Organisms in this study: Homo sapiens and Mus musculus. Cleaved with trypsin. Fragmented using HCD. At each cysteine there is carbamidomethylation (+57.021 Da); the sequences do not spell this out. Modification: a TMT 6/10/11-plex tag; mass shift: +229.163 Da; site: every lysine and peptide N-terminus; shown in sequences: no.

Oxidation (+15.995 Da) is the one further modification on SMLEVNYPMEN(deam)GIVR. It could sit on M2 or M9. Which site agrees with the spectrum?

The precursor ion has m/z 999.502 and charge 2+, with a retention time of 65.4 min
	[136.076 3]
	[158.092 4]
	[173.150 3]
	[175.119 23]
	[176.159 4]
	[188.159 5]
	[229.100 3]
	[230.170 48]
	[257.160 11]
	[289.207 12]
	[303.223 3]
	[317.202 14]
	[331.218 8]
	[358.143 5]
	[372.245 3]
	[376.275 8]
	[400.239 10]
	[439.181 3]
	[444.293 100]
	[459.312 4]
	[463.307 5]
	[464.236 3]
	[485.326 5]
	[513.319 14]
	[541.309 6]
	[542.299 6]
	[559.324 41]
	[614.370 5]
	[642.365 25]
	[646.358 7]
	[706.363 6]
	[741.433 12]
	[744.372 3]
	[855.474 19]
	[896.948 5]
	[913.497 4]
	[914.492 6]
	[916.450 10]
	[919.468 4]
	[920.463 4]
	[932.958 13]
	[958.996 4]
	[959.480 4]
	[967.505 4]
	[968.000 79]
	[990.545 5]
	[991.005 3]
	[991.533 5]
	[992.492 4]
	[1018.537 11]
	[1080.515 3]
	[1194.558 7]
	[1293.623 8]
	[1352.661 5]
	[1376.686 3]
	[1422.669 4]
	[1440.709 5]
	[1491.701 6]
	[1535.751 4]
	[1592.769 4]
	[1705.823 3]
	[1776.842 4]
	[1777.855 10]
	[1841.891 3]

b4 at 706.363, y8 at 916.450 and b6 at 919.468 will fit M2 but will not fit M9. Position of the modification: M2. Written out: SM(ox)LEVNYPMEN(deam)GIVR.

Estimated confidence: confident, 99%
Peak identities:
136.076	Y immonium
158.092	y1-NH3
175.119	y1
230.170	cleaved tag
257.160	y2-NH3
289.207	a1
317.202	b1
358.143	internal PME
400.239	b2-CH4SO
444.293	y4
464.236	b2
513.319	b3-CH4SO
559.324	y5
642.365	b4-CH4SO
706.363	b4
741.433	b5-CH4SO
855.474	b6-CH4SO
916.450	y8
919.468	b6
1018.537	b7-CH4SO